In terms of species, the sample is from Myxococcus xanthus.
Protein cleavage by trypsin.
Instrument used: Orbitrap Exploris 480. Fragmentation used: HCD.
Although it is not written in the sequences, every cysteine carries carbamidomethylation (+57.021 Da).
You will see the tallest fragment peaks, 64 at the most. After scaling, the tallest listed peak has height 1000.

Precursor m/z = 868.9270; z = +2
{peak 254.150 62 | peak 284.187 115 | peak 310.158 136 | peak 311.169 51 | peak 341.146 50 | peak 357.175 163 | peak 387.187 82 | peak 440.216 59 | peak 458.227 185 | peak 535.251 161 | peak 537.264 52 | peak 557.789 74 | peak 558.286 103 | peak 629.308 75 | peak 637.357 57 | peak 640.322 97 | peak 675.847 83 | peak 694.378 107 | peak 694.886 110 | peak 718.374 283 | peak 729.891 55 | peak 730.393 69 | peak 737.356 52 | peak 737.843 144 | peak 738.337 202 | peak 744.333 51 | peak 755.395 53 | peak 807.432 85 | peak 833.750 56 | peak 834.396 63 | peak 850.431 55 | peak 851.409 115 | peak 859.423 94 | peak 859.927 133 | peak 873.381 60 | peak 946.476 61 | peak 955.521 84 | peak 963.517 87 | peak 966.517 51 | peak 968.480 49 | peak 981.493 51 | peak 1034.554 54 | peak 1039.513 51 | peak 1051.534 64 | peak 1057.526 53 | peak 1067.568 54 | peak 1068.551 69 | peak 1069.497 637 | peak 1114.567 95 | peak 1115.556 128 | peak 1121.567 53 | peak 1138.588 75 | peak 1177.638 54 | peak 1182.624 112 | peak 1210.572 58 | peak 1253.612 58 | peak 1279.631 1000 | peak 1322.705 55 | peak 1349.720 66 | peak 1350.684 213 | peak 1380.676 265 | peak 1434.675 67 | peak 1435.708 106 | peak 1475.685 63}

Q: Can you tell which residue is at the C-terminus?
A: Residue: arginine (R).

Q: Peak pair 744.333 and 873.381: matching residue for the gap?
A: The match is glutamate (E): gap 129.048, residue mass 129.043.

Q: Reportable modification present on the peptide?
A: No, there is none to report.

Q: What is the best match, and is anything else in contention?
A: DLQTPLPVEDYYQR
Match probability: 99%
Also possible: none

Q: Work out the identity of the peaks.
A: 1279.631 = y10, 1069.497 = y8, 1380.676 = y11, 458.227 = b4, 357.175 = b3, 535.251 = y8++, 859.927 = precursor-H2O++, 640.322 = y10++, 629.308 = y4, 1434.675 = b12, 873.381 = y6, 440.216 = b4-H2O, 1253.612 = b11-H2O, 537.264 = b5-H2O, 744.333 = y5